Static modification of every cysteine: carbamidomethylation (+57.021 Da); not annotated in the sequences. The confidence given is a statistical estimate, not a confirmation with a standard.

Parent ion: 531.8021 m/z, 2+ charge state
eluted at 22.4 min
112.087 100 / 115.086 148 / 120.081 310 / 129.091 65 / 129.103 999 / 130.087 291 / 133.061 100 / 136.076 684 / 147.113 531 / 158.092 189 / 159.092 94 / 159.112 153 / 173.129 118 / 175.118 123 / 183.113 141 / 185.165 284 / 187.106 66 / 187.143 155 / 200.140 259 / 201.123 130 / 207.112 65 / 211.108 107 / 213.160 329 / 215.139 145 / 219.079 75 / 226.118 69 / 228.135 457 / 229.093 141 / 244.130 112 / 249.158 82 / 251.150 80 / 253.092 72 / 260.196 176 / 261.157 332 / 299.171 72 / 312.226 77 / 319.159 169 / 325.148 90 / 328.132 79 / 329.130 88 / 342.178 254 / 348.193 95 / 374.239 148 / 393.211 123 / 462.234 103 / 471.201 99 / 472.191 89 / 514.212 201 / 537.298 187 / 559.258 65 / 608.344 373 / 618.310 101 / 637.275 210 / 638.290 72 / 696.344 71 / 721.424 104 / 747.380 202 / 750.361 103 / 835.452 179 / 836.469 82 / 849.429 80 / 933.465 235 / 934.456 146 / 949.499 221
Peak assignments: y1-H2O at 129.103, y1-NH3 at 130.087, Y immonium at 136.076, y1 at 147.113, a2 at 200.140, b2-NH3 at 211.108, b2 at 228.135, y2-NH3 at 244.130, y2 at 261.157, int NIA at 299.171, b3-NH3 at 325.148, b3 at 342.178, int IAY at 348.193, y3 at 374.239, int NIAY at 462.234, y4 at 537.298, y5 at 608.344, y6 at 721.424, y7 at 835.452, y8 at 949.499
Matches:
- INNIAYINK (prob. 0.99)
Modified residues: none
Elemental formula: C48H79N13O14
Calculated mass: 1061.5869 Da
Backbone bonds with an ion: 8 of 8
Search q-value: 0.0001

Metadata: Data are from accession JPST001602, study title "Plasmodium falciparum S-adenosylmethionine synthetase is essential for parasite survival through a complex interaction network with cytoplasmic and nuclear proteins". Conditions of this sample: organism: Plasmodium falciparum; strain: NF54; extract: streptavidin pull-down of biotinylated proteins; method: nanoLC-MS/MS Orbitrap Exploris 480 DDA positive mode. Proteolytic enzyme: trypsin. Dissociation method: HCD.